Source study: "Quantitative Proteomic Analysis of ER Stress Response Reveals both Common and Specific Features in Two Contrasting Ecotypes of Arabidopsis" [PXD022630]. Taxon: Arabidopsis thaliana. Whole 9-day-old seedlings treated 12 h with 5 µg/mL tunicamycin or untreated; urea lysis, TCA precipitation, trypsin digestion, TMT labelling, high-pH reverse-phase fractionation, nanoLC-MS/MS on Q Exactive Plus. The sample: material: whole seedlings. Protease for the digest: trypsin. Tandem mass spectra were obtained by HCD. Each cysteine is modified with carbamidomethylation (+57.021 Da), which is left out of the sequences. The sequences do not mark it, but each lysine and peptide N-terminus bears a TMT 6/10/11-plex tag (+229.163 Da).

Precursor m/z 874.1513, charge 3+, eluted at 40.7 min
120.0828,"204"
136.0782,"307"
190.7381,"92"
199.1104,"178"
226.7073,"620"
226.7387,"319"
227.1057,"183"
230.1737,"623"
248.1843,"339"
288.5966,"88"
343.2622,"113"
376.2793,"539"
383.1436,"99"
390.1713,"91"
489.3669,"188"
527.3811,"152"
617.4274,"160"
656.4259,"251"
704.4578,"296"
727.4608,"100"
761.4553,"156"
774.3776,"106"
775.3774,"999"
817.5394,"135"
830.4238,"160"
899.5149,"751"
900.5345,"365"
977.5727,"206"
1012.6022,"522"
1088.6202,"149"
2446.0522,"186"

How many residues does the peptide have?
It has 19 residues.

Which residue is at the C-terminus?
K (lysine).

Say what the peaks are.
  376.2793 y1 +K
  489.3669 y2 +L
  617.4274 y3 +Q
  704.4578 y4 +S
  817.5394 y5 +L
  977.5727 y6 +C
  343.2622 b1 +L
  527.3811 b3 +AL
  656.4259 b4 +E
  727.4608 b5 +A
  899.5149 b7 +GD
  1012.6022 b8 +L
  1088.6202 y7-NH3
  199.1104 int PE-CO
  227.1057 int PE
  390.1713 int PEY
  136.0782 imm(Y)
  230.1737 cleaved tag

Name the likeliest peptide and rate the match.
* LALEAGDLPEYNQCLSQLK (prob. 0.99)

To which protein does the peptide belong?
SAC3 family protein A (SAC3A, F4IUY8), residues 798 to 816 (other genes whose proteins hold it: 4).

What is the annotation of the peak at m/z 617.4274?
Ion: y3. m/z: 617.4274. Corresponds to the last 3 residues (QLK), charge 1+.

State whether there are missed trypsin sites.
The peptide contains none.

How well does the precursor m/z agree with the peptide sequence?
The theoretical m/z is 874.1401, which gives an error of +12.8 ppm.